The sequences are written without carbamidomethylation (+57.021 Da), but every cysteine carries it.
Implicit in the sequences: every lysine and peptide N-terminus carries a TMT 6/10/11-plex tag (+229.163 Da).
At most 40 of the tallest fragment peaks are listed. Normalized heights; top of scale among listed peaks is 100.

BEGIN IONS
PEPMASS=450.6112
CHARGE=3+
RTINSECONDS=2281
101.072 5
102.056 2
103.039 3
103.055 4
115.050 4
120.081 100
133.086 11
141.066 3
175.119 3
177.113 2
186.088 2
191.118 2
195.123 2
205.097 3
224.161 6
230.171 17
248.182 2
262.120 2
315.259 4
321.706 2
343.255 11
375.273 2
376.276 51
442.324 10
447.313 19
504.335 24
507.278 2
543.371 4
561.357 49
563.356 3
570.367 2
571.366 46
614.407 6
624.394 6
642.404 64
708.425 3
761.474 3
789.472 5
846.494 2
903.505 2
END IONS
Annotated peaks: 376.276 is y1 +K, 447.313 is y2 +A, 224.161 is y2^2, 504.335 is y3 +G, 561.357 is y4 +G, 708.425 is y5 +F, 343.255 is b1 +L, 442.324 is b2 +V, 571.366 is b3 +E, 642.404 is b4 +A, 789.472 is b5 +F, 846.494 is b6 +G, 624.394 is b4-H2O, 315.259 is a1, 543.371 is a3, 614.407 is a4, 761.474 is a5, 115.050 is internal GG, 186.088 is internal GGA, 205.097 is internal FG, 262.120 is internal FGG, 102.056 is imm. E, 120.081 is imm. F, 230.171 is tag ion
Match: LVEAFGGAK
Posterior probability: 99%
Not ruled out: none
Calculated monoisotopic mass: 1348.8120 Da; Mass error: -0.2 ppm; Intensity explained: 90%

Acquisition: Organism: Mus musculus. Sample details: material: brain; tmt mix: wobbler and wild type; fraction: 5. Proteolytic enzyme: trypsin. The instrument used was Q Exactive.